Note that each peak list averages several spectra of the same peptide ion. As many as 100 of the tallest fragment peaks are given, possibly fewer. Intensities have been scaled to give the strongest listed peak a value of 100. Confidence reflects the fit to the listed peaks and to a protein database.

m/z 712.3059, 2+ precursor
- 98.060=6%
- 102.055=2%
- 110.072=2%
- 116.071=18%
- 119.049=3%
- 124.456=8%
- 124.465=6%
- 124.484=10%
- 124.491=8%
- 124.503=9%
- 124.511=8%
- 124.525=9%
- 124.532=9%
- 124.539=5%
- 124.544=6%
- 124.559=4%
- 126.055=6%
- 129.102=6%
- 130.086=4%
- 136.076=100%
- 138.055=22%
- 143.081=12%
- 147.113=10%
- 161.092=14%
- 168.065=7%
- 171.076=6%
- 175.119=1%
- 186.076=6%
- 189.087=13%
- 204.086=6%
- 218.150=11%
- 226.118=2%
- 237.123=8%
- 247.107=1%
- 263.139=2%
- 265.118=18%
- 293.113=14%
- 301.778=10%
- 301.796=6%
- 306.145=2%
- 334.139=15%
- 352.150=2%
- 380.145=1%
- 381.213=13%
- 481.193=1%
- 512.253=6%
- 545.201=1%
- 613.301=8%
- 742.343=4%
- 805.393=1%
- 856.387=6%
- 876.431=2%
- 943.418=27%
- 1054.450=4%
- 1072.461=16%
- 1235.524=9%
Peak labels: 136.076 (imm Y) | 943.418 (y8) | 265.118 (internal TY) | 1072.461 (y9) | 334.139 (b3-H2O) | 161.092 (a2) | 293.113 (internal YE) | 381.213 (y3) | 189.087 (b2) | 218.150 (y2) | 147.113 (y1) | 1235.524 (y10) | 237.123 (internal TY-CO) | 613.301 (y5) | 856.387 (y7) | 512.253 (y4) | 129.102 (y1-H2O) | 171.076 (b2-H2O) | 1054.450 (y9-H2O) | 742.343 (y6) | 130.086 (y1-NH3) | 102.055 (imm E) | 352.150 (b3) | 247.107 (internal TY-H2O) | 481.193 (b4) | 380.145 (internal YES)
First choice: STYESNETMYAK (prob. 99%)
Mods: none
Formula: C60H90N14O24S
Bonds covered: 10 of 11
Source protein: Spermidine/putrescine-binding periplasmic protein (potD, P0AFK9)
Location: 57-68

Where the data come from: Material from Escherichia coli was analysed. Frag. method: HCD.